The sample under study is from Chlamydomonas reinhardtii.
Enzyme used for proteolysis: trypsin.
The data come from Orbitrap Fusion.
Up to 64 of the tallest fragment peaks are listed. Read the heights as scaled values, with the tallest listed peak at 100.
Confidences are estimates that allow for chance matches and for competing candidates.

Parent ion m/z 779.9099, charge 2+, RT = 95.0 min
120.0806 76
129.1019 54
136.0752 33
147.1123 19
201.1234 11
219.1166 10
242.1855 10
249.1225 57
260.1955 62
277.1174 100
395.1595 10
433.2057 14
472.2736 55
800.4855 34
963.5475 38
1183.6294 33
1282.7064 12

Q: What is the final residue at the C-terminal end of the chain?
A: Lysine (K)

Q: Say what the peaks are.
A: 147.1123 is y(1); 260.1955 is y(2); 472.2736 is y(4); 800.4855 is y(7); 963.5475 is y(8); 1183.6294 is y(10); 1282.7064 is y(11); 277.1174 is b(2); 433.2057 is b(4); 129.1019 is y(1)-H2O; 242.1855 is y(2)-H2O; 249.1225 is a(2); 201.1234 is internal SL; 120.0806 is immonium F; 136.0752 is immonium Y

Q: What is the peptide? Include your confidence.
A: FEVGYYSLKPDIK
Estimated confidence: 99%

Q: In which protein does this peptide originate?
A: argininosuccinate synthase (CHLRE_09g416050v5, A8J506), residues 165 to 177.

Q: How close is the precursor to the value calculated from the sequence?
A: m/z calculated: 779.9112. Resulting error: -1.7 ppm.

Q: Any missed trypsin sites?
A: None present.

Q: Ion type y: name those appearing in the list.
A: y1, y2, y4, y7, y8, y10 and y11.